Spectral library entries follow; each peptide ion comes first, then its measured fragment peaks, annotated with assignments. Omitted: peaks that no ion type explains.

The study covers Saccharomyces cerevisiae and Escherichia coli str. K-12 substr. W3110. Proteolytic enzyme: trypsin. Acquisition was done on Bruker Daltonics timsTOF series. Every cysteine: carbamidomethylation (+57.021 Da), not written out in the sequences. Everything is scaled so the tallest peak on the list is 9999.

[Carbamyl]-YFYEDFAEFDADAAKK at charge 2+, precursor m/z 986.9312
(354.143,240) = b2+,
(517.218,263) = b3+,
(603.344,240) = y6+,
(646.251,518) = b4+,
(865.452,273) = y8+,
(883.889,388) = y15++,
(908.340,219) = b6+,
(994.480,523) = y9+,
(1065.524,329) = y10+,
(1212.586,240) = y11+,
(1327.620,365) = y12+,
(1972.850,9999) = p+
How sure: fairly confident, 85%